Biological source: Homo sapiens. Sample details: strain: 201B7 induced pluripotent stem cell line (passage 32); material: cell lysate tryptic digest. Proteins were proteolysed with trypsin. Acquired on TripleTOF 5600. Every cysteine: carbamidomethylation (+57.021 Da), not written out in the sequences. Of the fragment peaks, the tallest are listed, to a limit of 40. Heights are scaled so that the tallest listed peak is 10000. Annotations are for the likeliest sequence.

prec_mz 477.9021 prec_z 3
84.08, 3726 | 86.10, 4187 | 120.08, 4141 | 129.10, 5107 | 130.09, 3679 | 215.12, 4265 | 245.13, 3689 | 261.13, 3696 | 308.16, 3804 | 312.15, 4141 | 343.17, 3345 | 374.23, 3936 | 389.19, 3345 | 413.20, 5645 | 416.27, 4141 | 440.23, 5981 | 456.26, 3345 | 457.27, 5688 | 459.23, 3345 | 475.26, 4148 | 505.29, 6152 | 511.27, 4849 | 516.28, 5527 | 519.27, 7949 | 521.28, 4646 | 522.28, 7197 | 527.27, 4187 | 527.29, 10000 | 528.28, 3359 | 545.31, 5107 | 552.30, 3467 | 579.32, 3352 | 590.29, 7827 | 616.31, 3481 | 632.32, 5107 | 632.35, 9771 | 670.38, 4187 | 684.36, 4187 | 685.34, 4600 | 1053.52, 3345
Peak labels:
| m/z | ion |
|---|---|
| 590.29 | y5 |
| 86.10 | immonium L/I |
| 475.26 | y4 |
Likeliest peptide: DTLVADNLDQATR [60%]
Observed mass: 1430.684 Da